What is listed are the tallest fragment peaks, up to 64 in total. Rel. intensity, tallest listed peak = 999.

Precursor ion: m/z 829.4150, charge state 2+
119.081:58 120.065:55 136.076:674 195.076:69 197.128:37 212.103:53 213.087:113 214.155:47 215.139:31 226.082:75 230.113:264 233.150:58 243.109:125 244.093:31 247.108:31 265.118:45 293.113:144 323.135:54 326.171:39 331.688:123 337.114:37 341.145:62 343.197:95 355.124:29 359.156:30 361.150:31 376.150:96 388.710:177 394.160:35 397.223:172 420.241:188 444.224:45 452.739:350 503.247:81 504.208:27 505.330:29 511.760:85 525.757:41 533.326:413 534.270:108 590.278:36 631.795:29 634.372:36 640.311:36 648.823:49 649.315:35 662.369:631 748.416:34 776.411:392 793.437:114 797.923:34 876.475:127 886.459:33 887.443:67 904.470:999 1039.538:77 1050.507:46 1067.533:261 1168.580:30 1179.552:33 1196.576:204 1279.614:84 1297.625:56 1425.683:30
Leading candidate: [+304.2071]-DIENQYETQIT [99%]
Calculated mass: 1656.8167 Da
Precursor error: -0.8 ppm
Cleavages seen: 10 of 10
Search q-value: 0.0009
Taxon: Homo sapiens
Measured neutral mass: 1656.815 Da
Peak identities: 120.065 [y1], 136.076 [Y immonium], 212.103 [internal TQ-H2O], 215.139 [y2-H2O], 226.082 [internal EN-H2O], 230.113 [internal TQ], 233.150 [y2], 243.109 [internal NQ], 244.093 [internal EN], 265.118 [internal YE-CO], 293.113 [internal YE], 341.145 [internal ETQ-H2O], 343.197 [y3-H2O], 359.156 [internal ETQ], 376.150 [internal YET-H2O], 394.160 [internal YET], 420.241 [b1], 505.330 [a2], 533.326 [b2], 634.372 [a3], 662.369 [b3], 748.416 [a4], 776.411 [b4], 876.475 [a5], 886.459 [b5-H2O], 887.443 [b5-NH3], 904.470 [b5], 1039.538 [a6], 1050.507 [b6-NH3], 1067.533 [b6], 1168.580 [a7], 1179.552 [b7-NH3], 1196.576 [b7], 1279.614 [b8-H2O], 1297.625 [b8], 1425.683 [b9]

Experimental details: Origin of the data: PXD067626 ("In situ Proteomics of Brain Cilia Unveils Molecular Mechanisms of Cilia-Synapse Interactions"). Taxonomy: Mus musculus. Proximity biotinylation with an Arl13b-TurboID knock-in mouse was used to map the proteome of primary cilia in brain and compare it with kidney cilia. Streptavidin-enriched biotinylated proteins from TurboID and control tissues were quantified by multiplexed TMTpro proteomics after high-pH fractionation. Sample conditions: extract: streptavidin-enriched biotinylated proteins; fraction: fraction 2. Proteins were proteolysed with trypsin. The data were collected using HCD fragmentation.